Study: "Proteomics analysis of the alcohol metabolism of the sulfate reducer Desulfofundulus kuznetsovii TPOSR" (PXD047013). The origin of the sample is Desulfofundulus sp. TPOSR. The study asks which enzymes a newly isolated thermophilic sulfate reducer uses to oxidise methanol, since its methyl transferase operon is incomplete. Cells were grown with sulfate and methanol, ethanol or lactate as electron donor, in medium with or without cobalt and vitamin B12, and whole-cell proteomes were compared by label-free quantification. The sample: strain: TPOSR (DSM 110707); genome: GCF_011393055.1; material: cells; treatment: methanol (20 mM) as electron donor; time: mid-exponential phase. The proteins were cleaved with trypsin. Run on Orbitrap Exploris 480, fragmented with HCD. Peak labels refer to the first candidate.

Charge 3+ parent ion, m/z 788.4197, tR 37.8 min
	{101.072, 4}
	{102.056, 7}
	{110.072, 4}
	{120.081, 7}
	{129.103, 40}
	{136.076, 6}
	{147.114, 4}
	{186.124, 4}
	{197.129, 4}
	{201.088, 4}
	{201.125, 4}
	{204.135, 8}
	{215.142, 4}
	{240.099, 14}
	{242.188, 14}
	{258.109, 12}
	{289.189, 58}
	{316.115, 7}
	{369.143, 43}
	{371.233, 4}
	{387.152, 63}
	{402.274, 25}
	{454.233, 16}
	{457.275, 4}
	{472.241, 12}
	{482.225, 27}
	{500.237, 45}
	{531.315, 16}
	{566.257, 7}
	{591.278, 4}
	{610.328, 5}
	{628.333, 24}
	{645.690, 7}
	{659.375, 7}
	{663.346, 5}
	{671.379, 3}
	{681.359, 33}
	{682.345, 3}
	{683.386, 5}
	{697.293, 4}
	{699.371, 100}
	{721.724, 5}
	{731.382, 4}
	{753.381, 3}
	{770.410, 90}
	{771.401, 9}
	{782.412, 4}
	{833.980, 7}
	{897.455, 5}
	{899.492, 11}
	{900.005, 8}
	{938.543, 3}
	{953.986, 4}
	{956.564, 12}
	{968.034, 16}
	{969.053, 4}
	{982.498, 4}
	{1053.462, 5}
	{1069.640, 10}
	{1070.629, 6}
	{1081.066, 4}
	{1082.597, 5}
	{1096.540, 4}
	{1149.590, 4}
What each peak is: 101.072 imm Q | 102.056 imm E | 110.072 imm H | 129.103 y1-H2O | 147.114 y1 | 186.124 y2-H2O | 201.088 b2 | 204.135 y2 | 316.115 b3 | 457.275 y5 | 566.257 b5 | 591.278 b10++ | 683.386 y18+++ | 697.293 b6 | 721.724 y19+++ | 782.412 precursor-H2O+++ | 833.980 y15++ | 897.455 b15++ | 899.492 y16++ | 938.543 y9-H2O | 953.986 b16++ | 956.564 y9 | 968.034 y17++ | 982.498 b17++ | 1053.462 b9 | 1069.640 y10
First choice: AEDIHMNIEQLLTERIGPVGK (0.90)
Modified residues: none
Chemical formula: C102H171N29O33S
Precursor error: +2.4 ppm
Explained intensity: 22%
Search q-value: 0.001
Protein match: Argininosuccinate lyase (argH, A0A1M6E606)
Location: 81-101
Residues the ladder does not order: A1-E2, N7-E9, T13-R15, P18-V19